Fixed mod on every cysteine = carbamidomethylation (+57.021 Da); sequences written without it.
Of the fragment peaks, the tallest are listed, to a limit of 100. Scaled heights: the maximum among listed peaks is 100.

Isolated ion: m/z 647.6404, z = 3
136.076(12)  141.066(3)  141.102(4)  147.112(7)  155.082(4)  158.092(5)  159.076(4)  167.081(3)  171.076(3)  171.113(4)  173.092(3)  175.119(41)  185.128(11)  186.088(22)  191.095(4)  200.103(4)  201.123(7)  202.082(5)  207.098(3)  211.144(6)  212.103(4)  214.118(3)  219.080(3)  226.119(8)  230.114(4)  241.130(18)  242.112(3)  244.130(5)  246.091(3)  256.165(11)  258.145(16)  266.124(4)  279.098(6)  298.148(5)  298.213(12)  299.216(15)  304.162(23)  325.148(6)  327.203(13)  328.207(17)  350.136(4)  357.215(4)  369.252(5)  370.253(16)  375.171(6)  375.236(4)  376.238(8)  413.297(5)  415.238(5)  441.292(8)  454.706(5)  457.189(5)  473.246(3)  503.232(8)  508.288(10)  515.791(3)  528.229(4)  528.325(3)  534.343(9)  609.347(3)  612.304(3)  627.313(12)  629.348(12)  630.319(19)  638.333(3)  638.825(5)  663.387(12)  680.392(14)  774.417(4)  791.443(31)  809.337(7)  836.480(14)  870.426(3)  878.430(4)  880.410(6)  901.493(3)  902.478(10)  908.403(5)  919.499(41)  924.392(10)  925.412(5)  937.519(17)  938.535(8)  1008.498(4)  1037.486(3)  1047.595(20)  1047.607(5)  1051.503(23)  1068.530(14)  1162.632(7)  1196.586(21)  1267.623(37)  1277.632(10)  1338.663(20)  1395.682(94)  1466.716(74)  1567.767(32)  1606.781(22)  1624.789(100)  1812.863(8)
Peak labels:
y17+ 1624.79
y14+ 1395.68
y15+ 1466.72
y1+ 175.12
y12+ 1267.62
y16+ 1567.77
y9-NH3+ 1051.50
y2+ 304.16
b3+ 186.09
y17-H2O+ 1606.78
y11+ 1196.59
y13+ 1338.66
y9+ 1068.53
y5+ 627.31
y19+ 1812.86
int. GAP 226.12
a3+ 158.09
b6-H2O+ 457.19
int. GTA-H2O 212.10
b7-H2O+ 528.23
int. GT 159.08
int. AGA 200.10
int. GTA 230.11
int. PG 155.08
int. GMG 246.09
int. GT-H2O 141.07
int. TA 173.09
Sequence: GAGMGTAGAAGAPGMRPPEER, probability 99%
Chemical formula: C78H129N27O27S2 | Precursor error: +0.1 ppm | Bonds covered: 13 of 20 | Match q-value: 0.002 | Organism: Streptomyces rimosus | Termini: one end was not made by the enzyme | Order not fixed by the main ion series: G1-A2, G11-A12, P13-R16, P17-E19

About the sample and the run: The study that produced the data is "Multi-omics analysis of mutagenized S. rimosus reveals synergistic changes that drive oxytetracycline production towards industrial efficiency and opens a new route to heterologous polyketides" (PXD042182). The sample derives from Streptomyces rimosus subsp. rimosus. Sample conditions: material: cells. Enzyme: trypsin. Measurements were performed with Q Exactive HF as the instrument. Fragments with a clear isotope pattern were recalculated as singly charged ions.